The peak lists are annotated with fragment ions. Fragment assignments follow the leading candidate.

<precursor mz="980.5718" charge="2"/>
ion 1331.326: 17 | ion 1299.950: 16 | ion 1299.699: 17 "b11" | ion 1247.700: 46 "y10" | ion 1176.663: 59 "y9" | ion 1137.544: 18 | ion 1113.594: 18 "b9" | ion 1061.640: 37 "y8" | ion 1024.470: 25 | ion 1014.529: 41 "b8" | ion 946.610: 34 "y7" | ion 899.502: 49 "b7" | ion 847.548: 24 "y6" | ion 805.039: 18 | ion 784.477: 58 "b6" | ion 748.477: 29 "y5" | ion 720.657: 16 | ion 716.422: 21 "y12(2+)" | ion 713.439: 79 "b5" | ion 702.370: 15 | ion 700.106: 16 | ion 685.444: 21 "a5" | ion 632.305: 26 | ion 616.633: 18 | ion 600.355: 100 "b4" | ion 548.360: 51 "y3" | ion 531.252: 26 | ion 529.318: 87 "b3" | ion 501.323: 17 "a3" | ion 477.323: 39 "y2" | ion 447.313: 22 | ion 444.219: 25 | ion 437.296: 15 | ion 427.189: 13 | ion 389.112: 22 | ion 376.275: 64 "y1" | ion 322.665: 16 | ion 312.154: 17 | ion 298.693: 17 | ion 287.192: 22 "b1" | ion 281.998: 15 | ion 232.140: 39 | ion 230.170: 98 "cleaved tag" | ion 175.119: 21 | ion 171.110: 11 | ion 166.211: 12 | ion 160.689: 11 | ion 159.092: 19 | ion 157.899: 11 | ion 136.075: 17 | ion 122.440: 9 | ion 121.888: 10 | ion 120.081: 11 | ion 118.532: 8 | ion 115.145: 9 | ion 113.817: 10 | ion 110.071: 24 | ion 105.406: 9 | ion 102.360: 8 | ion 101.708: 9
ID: [TMT6plex]-GLEAIAN[Deamidated]DVVSLATK[TMT6plex]
Certainty: secure
Other possibilities: none
PTMs: a TMT 6/10/11-plex tag on the N-terminus, deamidation on N7 and a TMT 6/10/11-plex tag on K15 | Bond coverage: 13 of 14 | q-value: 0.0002 | Neutral mass: 1959.129 Da | Residues the ladder does not order: L2-E3

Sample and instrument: Source species: Felis catus. Sample conditions: material: kidney cortex. The peptides result from digestion with trypsin. Measurements were performed with Orbitrap Fusion Lumos as the instrument.